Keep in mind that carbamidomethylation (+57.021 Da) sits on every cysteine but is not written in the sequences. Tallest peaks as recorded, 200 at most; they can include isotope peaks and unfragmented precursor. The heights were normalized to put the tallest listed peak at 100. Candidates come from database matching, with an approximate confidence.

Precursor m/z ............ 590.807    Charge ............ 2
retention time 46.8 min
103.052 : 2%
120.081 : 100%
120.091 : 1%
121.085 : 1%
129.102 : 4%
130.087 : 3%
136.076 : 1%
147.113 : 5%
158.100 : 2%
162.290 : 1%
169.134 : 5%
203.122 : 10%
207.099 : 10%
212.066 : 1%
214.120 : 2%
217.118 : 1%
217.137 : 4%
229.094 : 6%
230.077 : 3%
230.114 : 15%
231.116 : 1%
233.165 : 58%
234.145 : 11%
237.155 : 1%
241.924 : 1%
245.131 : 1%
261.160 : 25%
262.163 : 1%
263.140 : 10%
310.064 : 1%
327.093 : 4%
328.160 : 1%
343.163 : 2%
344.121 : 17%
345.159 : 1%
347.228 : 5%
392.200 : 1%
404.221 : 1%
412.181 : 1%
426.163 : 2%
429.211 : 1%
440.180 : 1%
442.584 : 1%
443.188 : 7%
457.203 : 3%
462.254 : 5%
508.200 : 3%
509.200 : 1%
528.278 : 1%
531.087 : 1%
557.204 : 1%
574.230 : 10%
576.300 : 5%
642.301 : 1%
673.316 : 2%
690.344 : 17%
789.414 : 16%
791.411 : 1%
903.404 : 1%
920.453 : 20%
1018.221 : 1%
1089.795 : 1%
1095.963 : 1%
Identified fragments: 147.113 y1+, 234.145 y2+, 347.228 y3+, 462.254 y4+, 576.300 y5+, 690.344 y6+, 789.414 y7+, 920.453 y8+, 261.160 b2+, 392.200 b3+, 129.102 y1-H2O+, 130.087 y1-NH3+, 217.118 y2-NH3+, 673.316 y6-NH3+, 233.165 a2+, 203.122 int(MV-CO), 214.120 int(VN), 217.137 int(LM-CO), 229.094 int(NN), 230.077 int(ND), 231.116 int(MV), 245.131 int(LM), 328.160 int(VNN), 343.163 int(NDI), 344.121 int(NND), 345.159 int(MVN), 443.188 int(VNND), 457.203 int(NNDI), 120.081 immonium F, 121.085 immonium F M+1, 262.163 b2+ M+1
First choice: FLMVNNDISK [99%]
PTMs: none
Elemental formula: C52H85N13O16S
Calculated monoisotopic mass: 1179.5958 Da
Explained intensity: 79%
Backbone bonds with an ion: 8 of 9
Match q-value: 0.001
Observed mass: 1179.599 Da
Cleavage: one end was not made by the enzyme
Order not fixed by the main ion series: F1-L2

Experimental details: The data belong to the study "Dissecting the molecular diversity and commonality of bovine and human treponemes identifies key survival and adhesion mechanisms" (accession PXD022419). Sample details: material: cell pellet. Cleaved with trypsin. Acquisition instrument: Q Exactive.